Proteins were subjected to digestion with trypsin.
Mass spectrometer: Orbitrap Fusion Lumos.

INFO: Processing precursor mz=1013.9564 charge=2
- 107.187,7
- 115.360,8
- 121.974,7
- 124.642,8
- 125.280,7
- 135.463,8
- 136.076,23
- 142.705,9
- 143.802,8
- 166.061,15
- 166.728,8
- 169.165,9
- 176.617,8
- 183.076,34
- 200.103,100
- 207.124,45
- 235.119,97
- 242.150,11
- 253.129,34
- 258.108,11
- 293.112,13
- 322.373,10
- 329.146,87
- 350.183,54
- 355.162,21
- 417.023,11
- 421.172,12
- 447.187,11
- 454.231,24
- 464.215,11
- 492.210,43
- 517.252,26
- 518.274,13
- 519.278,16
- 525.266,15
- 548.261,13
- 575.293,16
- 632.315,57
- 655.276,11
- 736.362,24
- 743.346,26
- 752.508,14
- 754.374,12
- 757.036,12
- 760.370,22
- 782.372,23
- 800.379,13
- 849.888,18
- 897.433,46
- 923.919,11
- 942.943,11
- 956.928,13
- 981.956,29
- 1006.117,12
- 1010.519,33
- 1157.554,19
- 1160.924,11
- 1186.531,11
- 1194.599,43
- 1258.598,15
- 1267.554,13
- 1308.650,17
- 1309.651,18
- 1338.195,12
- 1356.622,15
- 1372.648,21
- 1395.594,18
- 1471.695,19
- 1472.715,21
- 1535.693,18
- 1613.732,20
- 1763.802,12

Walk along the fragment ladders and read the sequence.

A neutral mass of 2025.898 Da follows from the precursor at m/z 1013.9564 with charge 2+.

From the C-terminus, the y series, with water plus one proton (19.018) as its origin:
y2 253.129: +234.111 = maybe A + Y, or F + S, or H + P; order not shown
y3 350.183: +97.054 = P
y5 518.274: +168.091 = maybe A + P; order not shown
y6 575.293: +57.019 = G
y7 632.315: +57.022 = G
y8 760.370: +128.055 = Q
y9 897.433: +137.063 = H
y10 1010.519: +113.086 = L/I
y11 1157.554: +147.035 = M(+15.99)
y12 1258.598: +101.044 = T
y13 1372.648: +114.050 = N
y14 1535.693: +163.045 = Y
The last y ion falls 491.21 short of MH+, which corresponds to residues not identified by this step

b ions, from the N-terminus, starting at a proton (1.007):
b2 200.103: +199.096 = maybe A + Q; order not shown
b3 329.146: +129.043 = E
b4 492.210: +163.064 = Y
b5 655.276: +163.066 = Y
b? 1267.554: +612.278 = residues not identified by this step
b? 1395.594: +128.040 = Q

Reading, N- to C-terminus: (199.096 Da)EYYNTM[Oxidation]LHQGG(168.091 Da)P(234.111 Da) (unresolved stretches are given as masses). L is written for L/I.

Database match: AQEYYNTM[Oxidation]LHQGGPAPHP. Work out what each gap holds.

AQ accounts for the 199.096 gap (calc. 199.096).
PA accounts for the 168.091 gap (calc. 168.090).
HP accounts for the 234.111 gap (calc. 234.112).
The peptide's calculated mass is 2025.900 Da.

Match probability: 0.99
Annotated peaks:
imm Y	136.076
b2-NH3+	183.076
b2+	200.103
y2-H2O+	235.119
y2+	253.129
int(QE)	258.108
int(EY)	293.112
b3+	329.146
y3+	350.183
int(QEY)	421.172
a4+	464.215
b4+	492.210
y5+	518.274
y6+	575.293
y7+	632.315
b5+	655.276
y8-NH3+	743.346
y8+	760.370
y15++	849.888
y9+	897.433
precursor-CH4SO++	981.956
y10+	1010.519
y11+	1157.554
y12-CH4SO+	1194.599
y12+	1258.598
b10+	1267.554
y13-CH4SO+	1308.650
y13-CH4SO+ 13C	1309.651
y13+	1372.648
b11+	1395.594
y14+	1535.693
b15-CH4SO+	1613.732
y16-CH4SO+	1763.802